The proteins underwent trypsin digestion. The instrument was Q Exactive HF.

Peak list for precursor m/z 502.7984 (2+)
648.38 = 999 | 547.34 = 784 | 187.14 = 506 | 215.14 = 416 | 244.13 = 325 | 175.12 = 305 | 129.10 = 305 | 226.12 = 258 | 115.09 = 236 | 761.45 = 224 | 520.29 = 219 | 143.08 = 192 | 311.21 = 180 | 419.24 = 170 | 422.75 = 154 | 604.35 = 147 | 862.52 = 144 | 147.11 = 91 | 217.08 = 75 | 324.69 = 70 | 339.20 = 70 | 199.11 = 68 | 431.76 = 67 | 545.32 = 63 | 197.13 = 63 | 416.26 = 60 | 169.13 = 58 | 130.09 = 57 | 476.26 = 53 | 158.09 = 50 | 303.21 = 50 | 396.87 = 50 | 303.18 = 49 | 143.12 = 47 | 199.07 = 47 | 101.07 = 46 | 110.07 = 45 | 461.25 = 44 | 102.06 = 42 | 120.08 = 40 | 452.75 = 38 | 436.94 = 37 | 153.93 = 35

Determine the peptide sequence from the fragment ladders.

The precursor ion (m/z 502.7984, charge 2+) has a neutral mass of 1003.582 Da.

y ions read from the C-terminal end; the starting point is water plus a proton (19.018):
y1 147.11: +128.09 = K
y2 303.21: +156.10 = R
y4 547.34: +244.13 = a gap that may be F + P, or L/I + M (this step gives no order)
y5 648.38: +101.04 = T
y7 862.52: +214.14 = a gap that may be L/I + T (this step gives no order)
What is left from the last y ion to MH+: 142.07 = a gap consistent with A + A

Reading the b ions from the N-terminus, with a proton (1.007) as the start:
b2 143.08: +142.07 = a gap consistent with A + A
b3 244.13: +101.05 = T

Between the cleavages of b 244.13 and y 648.38, by the precursor mass: 113.09 = L/I

Together the steps give <142.07>TLT<244.13>RK, with each open stretch written as its mass. Leu and Ile weigh the same, so both are written L.

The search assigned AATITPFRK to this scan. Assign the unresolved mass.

142.07: AA, 142.074 by calculation
244.13: PF, 244.121 by calculation
Total: 1003.581 Da calculated, 1003.582 Da from the precursor.

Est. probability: 0.99
Annotation:
m/z 648.38: y5
m/z 547.34: y4
m/z 187.14: int(TI-CO)
m/z 215.14: int(TI)
m/z 244.13: b3
m/z 129.10: y1-H2O
m/z 226.12: b3-H2O
m/z 115.09: a2
m/z 143.08: b2
m/z 422.75: y7-H2O^2+
m/z 862.52: y7
m/z 147.11: y1
m/z 324.69: y5^2+
m/z 339.20: b4-H2O
m/z 199.11: int(TP)
m/z 431.76: y7^2+
m/z 197.13: int(TI-H2O)
m/z 130.09: y1-NH3
m/z 303.21: y2
m/z 120.08: imm F